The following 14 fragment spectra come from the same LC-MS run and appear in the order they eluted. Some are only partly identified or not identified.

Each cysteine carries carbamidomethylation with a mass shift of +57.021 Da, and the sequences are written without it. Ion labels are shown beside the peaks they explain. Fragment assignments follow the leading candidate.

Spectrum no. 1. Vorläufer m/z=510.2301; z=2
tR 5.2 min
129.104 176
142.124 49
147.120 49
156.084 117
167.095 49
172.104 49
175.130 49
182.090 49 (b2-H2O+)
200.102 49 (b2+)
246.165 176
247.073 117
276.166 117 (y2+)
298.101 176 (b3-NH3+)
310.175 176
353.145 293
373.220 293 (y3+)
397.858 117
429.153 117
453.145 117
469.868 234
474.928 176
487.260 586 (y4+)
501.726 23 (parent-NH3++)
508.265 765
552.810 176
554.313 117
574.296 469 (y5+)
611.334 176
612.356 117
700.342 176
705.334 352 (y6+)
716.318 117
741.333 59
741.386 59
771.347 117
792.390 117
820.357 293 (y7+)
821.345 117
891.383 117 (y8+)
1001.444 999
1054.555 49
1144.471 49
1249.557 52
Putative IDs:
1. QADMSNPTR: near certain
Modified residues: none; Theoretical neutral mass: 1018.4502 Da; Error: -4.5 ppm

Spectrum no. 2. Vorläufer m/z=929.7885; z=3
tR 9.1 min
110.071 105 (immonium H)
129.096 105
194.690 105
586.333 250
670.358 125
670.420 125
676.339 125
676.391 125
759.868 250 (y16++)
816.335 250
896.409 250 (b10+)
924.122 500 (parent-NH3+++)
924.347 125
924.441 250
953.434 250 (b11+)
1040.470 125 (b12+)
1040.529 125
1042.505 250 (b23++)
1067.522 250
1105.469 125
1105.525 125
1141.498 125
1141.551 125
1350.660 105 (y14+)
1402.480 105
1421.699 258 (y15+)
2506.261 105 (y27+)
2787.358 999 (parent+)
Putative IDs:
1. SGHTNASAVAGSTKPATSGSQSVGALDNSK: very likely
Modified residues: none; Theoretical neutral mass: 2786.3431 Da; Error: +0.2 ppm

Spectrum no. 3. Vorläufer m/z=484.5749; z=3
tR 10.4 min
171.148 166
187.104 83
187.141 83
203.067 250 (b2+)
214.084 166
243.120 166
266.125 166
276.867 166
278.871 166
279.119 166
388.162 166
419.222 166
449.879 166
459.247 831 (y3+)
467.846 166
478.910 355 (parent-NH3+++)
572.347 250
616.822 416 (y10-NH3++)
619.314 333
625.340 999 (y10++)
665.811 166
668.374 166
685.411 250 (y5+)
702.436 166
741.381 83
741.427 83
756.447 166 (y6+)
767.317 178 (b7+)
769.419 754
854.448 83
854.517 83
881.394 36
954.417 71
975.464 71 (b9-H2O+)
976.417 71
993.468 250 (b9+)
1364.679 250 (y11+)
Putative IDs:
1. SDNQNHALIFHR: very likely
Modified residues: none; Theoretical neutral mass: 1450.7066 Da; Error: -2.5 ppm

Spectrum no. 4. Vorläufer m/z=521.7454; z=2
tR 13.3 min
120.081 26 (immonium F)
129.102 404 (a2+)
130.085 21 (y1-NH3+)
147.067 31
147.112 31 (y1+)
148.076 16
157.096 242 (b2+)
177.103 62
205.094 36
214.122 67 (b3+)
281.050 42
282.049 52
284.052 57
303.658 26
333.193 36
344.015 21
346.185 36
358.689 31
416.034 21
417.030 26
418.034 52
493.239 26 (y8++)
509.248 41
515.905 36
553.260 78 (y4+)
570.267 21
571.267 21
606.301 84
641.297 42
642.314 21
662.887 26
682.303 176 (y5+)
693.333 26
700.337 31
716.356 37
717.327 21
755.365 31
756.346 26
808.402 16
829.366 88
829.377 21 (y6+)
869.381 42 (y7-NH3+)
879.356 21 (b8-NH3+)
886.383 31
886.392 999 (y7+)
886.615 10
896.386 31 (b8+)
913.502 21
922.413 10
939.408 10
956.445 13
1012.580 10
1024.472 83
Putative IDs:
1. GVGFEDYQK: near certain
Modified residues: none; Theoretical neutral mass: 1041.4767 Da; Error: -0.5 ppm

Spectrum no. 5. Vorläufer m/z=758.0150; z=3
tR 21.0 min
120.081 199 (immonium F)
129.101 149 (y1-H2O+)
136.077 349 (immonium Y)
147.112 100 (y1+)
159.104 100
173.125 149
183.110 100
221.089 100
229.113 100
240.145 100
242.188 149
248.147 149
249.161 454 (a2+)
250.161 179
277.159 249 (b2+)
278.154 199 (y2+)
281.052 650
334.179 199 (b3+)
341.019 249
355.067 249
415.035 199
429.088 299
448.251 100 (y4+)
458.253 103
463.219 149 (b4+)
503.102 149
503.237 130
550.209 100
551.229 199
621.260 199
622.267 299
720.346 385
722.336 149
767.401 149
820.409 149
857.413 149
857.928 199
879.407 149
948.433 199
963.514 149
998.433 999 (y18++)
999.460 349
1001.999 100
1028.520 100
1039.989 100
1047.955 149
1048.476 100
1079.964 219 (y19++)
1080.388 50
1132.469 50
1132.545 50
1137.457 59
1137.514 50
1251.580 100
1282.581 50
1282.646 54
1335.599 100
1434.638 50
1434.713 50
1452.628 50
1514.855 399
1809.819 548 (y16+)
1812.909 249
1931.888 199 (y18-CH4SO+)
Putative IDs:
1. LYGETSEGTGFTM[Oxidation]RYDGIMK: very likely
Modified residues: oxidation on M13; Theoretical neutral mass: 2271.0188 Da; Error: +1.9 ppm

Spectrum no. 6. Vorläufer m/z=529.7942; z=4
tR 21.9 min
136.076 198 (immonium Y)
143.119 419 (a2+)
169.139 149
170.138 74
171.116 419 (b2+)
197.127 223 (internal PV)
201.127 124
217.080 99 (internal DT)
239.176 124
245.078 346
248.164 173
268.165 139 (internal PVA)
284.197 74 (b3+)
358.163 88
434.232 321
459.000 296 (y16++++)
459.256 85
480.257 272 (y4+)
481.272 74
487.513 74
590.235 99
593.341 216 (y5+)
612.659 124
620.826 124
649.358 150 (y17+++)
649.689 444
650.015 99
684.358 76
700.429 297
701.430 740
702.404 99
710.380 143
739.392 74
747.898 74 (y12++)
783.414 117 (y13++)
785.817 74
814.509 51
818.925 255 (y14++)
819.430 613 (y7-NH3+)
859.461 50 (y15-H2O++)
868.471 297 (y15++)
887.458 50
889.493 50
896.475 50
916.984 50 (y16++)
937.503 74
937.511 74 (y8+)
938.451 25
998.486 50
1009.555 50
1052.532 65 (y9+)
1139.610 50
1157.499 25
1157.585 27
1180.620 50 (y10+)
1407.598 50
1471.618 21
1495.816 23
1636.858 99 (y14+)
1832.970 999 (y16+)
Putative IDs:
1. AVLPVAAQWKDTDKIAAYR: near certain
Modified residues: none; Theoretical neutral mass: 2115.1477 Da; Error: +0.0 ppm

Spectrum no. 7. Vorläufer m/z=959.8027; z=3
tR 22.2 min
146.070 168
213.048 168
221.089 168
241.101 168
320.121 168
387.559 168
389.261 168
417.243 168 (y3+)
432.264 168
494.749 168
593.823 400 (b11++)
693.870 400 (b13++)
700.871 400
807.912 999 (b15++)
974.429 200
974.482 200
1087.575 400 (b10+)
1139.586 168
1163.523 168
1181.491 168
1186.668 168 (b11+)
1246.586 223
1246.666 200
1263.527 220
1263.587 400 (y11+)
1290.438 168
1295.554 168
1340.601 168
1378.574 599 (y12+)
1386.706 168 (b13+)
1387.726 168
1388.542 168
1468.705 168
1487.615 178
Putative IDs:
1. VPGFKKEETAVEALDTDDTDEVAIER: toss-up

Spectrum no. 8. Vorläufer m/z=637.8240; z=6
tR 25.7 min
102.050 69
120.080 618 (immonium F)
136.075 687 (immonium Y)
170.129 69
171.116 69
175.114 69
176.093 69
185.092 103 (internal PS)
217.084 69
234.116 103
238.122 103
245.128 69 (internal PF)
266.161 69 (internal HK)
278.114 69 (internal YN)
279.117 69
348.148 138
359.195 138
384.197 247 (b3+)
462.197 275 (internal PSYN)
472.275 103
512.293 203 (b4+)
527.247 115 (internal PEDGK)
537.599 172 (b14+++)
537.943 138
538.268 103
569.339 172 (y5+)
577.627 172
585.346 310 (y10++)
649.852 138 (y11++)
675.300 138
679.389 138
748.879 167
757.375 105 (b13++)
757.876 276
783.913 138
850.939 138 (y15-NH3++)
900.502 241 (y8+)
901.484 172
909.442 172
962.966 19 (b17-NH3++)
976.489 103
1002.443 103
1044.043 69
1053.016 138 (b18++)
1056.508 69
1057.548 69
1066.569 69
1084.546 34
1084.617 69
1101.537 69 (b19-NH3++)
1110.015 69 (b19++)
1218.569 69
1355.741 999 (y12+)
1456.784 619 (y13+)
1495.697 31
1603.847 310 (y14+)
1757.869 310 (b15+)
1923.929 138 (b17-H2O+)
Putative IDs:
1. FVHKPEDGKTPYNPFPSYNFTGELRPAYPLSPR: very likely
Modified residues: none; Theoretical neutral mass: 3820.9002 Da; Error: +0.0 ppm

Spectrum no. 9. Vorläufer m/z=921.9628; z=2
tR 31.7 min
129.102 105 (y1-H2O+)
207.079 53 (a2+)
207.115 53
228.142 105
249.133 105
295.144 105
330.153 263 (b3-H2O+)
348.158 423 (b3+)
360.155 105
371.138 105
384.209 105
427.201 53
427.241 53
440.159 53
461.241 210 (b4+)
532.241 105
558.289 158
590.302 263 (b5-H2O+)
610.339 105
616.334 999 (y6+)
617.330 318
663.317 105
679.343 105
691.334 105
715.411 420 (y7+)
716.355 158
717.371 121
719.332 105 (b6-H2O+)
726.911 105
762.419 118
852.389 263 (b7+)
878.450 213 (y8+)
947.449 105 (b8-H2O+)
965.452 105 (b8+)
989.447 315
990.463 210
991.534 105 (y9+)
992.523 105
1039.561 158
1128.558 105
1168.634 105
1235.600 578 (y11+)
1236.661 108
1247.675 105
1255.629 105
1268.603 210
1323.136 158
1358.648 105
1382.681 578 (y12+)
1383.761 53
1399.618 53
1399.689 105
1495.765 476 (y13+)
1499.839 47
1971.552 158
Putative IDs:
1. M[Oxidation]SILFEDIYVPGSEVK: very likely
Modified residues: oxidation on M1; Theoretical neutral mass: 1841.9121 Da; Error: -0.6 ppm

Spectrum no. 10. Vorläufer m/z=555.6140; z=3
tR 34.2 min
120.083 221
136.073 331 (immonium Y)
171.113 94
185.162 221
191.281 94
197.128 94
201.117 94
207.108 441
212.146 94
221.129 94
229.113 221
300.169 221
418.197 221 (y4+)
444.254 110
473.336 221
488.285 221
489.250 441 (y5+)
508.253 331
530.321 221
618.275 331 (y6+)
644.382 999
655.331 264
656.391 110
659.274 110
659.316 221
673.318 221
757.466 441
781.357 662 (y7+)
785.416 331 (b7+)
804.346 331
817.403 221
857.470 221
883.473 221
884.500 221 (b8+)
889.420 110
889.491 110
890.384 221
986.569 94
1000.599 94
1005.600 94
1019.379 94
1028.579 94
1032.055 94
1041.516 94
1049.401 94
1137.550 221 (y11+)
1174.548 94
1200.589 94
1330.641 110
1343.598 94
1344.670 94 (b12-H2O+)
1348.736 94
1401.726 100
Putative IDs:
1. DILWSAVVYEADGAR: very likely
Modified residues: none; Theoretical neutral mass: 1663.8206 Da; Error: -0.2 ppm

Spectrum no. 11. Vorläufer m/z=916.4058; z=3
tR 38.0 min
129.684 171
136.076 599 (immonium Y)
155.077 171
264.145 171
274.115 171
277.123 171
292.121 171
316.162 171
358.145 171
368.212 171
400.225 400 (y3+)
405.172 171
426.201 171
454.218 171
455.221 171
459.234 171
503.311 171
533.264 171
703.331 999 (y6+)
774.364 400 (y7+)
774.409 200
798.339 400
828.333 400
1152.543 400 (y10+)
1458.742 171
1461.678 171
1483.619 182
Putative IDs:
1. YYEYEDDILYDLSQYASTDPQR: toss-up

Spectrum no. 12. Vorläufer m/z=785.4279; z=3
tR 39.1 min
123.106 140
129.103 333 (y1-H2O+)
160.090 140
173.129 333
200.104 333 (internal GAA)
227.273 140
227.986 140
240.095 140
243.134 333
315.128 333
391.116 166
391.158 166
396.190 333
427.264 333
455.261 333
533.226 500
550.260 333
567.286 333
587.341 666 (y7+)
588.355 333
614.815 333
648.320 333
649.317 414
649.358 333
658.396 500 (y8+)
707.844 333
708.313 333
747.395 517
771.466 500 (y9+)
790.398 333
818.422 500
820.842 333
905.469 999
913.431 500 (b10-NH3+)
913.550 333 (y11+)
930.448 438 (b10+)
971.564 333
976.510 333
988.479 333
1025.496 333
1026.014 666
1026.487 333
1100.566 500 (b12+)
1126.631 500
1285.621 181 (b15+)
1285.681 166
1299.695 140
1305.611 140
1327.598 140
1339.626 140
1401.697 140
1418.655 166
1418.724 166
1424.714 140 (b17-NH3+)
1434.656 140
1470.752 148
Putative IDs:
1. ESNTGSGLALGIGAGVGAAIAGAAGLAK: very likely
Modified residues: none; Theoretical neutral mass: 2353.2601 Da; Error: +0.7 ppm

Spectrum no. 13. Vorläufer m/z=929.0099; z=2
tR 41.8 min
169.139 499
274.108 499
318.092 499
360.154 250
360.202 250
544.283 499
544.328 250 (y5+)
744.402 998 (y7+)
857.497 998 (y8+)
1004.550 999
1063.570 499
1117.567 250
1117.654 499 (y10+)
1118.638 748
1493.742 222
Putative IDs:
1. VVTDPVELFLEANALAR: very likely
Modified residues: none; Theoretical neutral mass: 1856.0044 Da; Error: +0.5 ppm

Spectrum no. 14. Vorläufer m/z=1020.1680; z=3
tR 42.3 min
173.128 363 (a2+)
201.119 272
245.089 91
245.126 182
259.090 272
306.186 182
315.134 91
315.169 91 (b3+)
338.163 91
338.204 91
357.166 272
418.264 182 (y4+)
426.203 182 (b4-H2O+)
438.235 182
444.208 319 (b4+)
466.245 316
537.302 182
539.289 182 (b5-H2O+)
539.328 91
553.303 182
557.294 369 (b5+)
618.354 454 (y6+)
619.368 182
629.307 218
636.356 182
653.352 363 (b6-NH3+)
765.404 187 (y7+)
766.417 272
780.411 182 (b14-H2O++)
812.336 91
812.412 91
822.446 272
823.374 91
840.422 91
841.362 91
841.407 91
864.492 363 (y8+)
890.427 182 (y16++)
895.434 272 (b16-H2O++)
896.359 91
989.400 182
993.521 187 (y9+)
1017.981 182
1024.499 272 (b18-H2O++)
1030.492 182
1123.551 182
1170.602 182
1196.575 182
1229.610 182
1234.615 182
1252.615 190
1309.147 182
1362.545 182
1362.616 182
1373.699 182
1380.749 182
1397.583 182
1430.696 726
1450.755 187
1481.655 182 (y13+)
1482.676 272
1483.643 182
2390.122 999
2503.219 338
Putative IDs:
1. TVNELLPFLHDVAQDDEEEVFAELGTK: very likely
Modified residues: none; Theoretical neutral mass: 3057.4819 Da; Error: +0.1 ppm

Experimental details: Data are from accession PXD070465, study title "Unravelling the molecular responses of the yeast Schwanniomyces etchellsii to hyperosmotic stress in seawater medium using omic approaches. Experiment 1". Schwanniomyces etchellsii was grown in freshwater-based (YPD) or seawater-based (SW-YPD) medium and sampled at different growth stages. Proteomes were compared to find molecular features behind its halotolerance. Sample details: organism: Schwanniomyces etchellsii; strain: CECT 11406; material: yeast cells. The enzyme used for digestion was trypsin. Measurements were performed with TripleTOF 6600+ as the instrument.